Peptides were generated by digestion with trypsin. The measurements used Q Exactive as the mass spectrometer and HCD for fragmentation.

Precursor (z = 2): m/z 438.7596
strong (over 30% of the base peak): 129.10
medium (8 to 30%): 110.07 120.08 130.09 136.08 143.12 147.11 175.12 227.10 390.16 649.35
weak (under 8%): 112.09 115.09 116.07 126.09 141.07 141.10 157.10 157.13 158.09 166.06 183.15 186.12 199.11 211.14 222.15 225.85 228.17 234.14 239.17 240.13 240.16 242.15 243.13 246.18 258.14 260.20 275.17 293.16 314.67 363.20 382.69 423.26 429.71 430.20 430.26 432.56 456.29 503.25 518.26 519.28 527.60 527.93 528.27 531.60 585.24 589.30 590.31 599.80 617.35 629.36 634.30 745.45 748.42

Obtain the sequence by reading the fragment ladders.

The precursor's neutral mass is 875.505 Da, given m/z 438.7596 and charge 2+.

Here is the y series, read from the C-terminus and starting from water plus a proton (19.018):
y1 147.11: +128.09 = K
y2 260.20: +113.09 = L/I
y3 423.26: +163.06 = Y
y5 649.35: +226.09 = a gap, perhaps E + P
y6 748.42: +99.07 = V
Last y ion to MH+: 128.09 = K

That gives KV(226.09 Da)YLK; these steps do not settle the rest. Leu and Ile weigh the same, so both are written L.

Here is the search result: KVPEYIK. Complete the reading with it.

The gap of 226.09 is PE, calculated 226.095.
The whole peptide comes to 875.512 Da, against 875.505 measured.

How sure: high
Peak labels: y1 147.11, y2 260.20, y3 423.26, y5 649.35, y6 748.42, b2 228.17, y1-18 129.10, y1-17 130.09, b2-17 211.14, PEY internal 390.16, imm Y 136.08